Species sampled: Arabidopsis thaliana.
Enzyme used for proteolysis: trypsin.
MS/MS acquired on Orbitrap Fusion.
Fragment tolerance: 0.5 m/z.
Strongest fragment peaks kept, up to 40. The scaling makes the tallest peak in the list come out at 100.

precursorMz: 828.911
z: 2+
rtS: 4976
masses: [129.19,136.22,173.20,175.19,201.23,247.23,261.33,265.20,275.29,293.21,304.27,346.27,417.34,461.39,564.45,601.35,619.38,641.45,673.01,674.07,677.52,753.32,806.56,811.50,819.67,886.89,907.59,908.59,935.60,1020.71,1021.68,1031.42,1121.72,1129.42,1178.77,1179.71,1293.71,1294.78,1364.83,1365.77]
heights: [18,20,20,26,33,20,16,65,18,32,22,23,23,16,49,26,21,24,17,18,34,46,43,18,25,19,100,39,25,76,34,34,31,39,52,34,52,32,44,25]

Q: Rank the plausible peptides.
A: EYADGTLTEIFIER, 0.99

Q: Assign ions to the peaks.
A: [(907.59, "y7"), (1020.71, "y8"), (265.20, "a2"), (1293.71, "y11"), (1178.77, "y10"), (564.45, "y4"), (1364.83, "y12"), (806.56, "y6"), (908.59, "y7 isotope"), (1179.71, "y10 isotope"), (677.52, "y5"), (1021.68, "y8 isotope"), (1294.78, "y11 isotope"), (293.21, "b2"), (1121.72, "y9"), (175.19, "y1"), (1365.77, "y12 isotope"), (346.27, "b3-H2O"), (417.34, "y3"), (304.27, "y2"), (619.38, "b6-H2O"), (136.22, "Y immonium"), (275.29, "b2-H2O"), (674.07, "y12-H2O++"), (461.39, "b4-H2O")]

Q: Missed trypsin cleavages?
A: No, none.

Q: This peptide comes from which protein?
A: Probable serine/threonine-protein phosphatase 2A regulatory subunit B'' subunit TON2 (TON2, Q9FEE2), residues 321 to 334; it is shared, with other genes numbering 2.

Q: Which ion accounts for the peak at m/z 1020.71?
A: That's y8 at m/z 1020.71, in other words the last 8 residues (LTEIFIER), charge 1+.

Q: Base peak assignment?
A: m/z 907.59 represents y7, namely the last 7 residues (TEIFIER), charge 1+.